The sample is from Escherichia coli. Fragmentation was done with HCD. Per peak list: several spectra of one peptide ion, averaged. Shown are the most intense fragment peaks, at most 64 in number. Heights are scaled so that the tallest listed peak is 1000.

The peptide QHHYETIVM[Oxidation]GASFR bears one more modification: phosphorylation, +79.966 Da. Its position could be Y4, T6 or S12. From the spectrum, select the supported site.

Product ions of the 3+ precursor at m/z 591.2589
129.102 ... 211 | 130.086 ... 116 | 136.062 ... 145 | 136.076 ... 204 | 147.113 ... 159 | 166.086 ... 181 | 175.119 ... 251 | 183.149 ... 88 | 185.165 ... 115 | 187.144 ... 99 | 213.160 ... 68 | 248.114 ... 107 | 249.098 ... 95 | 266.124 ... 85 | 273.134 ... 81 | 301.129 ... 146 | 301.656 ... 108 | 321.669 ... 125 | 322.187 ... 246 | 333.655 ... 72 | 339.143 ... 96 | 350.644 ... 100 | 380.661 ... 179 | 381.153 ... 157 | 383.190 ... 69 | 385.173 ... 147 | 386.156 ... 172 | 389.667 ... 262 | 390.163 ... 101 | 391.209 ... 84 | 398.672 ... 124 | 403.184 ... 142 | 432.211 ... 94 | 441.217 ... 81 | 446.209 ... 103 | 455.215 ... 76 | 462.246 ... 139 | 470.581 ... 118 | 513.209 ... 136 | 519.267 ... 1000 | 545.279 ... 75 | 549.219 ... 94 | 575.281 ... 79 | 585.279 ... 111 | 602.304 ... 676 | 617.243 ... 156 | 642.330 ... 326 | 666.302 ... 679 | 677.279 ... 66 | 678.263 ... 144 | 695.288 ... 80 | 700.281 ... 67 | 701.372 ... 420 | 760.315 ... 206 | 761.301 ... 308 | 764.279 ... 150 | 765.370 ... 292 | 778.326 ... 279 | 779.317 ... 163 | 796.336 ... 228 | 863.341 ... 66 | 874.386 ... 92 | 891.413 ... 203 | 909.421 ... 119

Localization to S12 is in line with y5 at 617.243, y6 at 764.279 and b6 at 796.336; localization to T6 is not. The assignment to S12 agrees with y5 at 617.243, y6 at 764.279 and b6 at 796.336, while the assignment to Y4 does not. The site turns out to be S12: QHHYETIVM[Oxidation]GAS[Phospho]FR.

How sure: 0.99
Fragment ions: 136.08 is imm(Y), 175.12 is y1, 185.17 is internal IV-28, 213.16 is internal IV, 248.11 is b2-18, 249.10 is b2-17, 266.12 is b2, 273.13 is internal HY-28, 301.13 is internal HY, 322.19 is y2, 333.66 is y6-98^2, 339.14 is b5-18^2, 383.19 is y7-98^2, 385.17 is b3-18, 386.16 is b3-17, 389.67 is b6-18^2, 390.16 is b6-17^2, 391.21 is y3-98, 398.67 is b6^2, 403.18 is b3, 446.21 is b7-18^2, 455.22 is b7^2, 462.25 is y4-98, 519.27 is y5-98, 549.22 is b4-17, 617.24 is y5, 666.30 is y6-98, 677.28 is b5-18, 678.26 is b5-17, 695.29 is b5, 700.28 is y6-64, 764.28 is y6, 765.37 is y7-98, 778.33 is b6-18, 779.32 is b6-17, 796.34 is b6, 863.34 is y7, 891.41 is b7-18, 909.42 is b7